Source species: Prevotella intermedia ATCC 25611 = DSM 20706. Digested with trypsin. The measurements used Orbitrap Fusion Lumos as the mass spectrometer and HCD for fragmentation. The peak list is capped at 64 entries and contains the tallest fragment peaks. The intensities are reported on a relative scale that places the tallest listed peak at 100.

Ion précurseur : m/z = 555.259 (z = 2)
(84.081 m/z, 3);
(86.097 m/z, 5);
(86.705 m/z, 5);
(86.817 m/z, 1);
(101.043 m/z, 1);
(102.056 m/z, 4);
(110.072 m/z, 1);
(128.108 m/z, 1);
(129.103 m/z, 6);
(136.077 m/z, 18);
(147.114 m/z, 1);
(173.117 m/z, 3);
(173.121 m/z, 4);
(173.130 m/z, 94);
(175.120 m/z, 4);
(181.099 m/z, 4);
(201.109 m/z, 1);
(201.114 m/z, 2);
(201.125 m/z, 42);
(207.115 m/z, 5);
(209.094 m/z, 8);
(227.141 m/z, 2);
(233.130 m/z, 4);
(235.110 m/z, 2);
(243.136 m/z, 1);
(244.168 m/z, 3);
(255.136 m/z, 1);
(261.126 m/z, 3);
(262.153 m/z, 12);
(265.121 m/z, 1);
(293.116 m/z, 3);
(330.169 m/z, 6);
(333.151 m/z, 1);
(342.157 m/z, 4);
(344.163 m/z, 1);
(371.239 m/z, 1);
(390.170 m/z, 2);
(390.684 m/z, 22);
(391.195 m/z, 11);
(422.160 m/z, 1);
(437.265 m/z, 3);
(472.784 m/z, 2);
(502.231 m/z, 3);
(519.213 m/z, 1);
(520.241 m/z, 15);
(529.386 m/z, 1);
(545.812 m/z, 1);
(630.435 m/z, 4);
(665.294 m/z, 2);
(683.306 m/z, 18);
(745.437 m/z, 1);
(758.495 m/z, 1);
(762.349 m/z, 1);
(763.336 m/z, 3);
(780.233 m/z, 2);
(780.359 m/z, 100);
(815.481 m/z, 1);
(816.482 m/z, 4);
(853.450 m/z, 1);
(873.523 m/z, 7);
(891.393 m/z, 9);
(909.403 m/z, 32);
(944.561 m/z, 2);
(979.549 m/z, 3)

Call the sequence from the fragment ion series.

Neutral mass 1108.503 Da (precursor m/z 555.259, 2+).

Reading from the C-terminal end, the y series starts at water plus a proton (19.018):
y1 175.120: +156.102 = R
y2 262.153: +87.033 = S
y3 391.195: +129.042 = E
y4 520.241: +129.046 = E
y5 683.306: +163.065 = Y
y6 780.359: +97.053 = P
y7 909.403: +129.044 = E
From the last y ion to the intact peptide (MH+): 200.11 = a gap consistent with L/I + S, or T + V

b ions read from the N-terminal end; the starting point is a proton (1.007):
b2 201.125: +200.118 = a gap consistent with L/I + S, or T + V
b3 330.169: +129.044 = E

So far the sequence reads [200.118 Da]EPYEESR, with masses in place of the unread parts.

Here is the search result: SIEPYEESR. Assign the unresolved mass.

200.118 = SI (calculated 200.116)
Total: 1108.504 Da calculated, 1108.503 Da from the precursor.

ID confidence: firm, 99%
Peak labels:
  780.36 y6
  173.13 a2
  201.13 b2
  909.40 y7
  390.68 y6++
  136.08 imm(Y)
  683.31 y5
  520.24 y4
  262.15 y2
  391.20 y3
  891.39 y7-H2O
  330.17 b3
  86.10 imm(L/I)
  175.12 y1
  102.06 imm(E)
  233.13 PY-CO internal
  342.16 y5++
  293.12 YE internal
  763.34 y6-NH3
  502.23 y4-H2O
  261.13 PY internal
  665.29 y5-H2O
  390.17 EPY internal
  762.35 y6-H2O
  519.21 EPYE internal
  243.14 IE internal
  333.15 y5-H2O++
  422.16 YEE internal
  265.12 YE-CO internal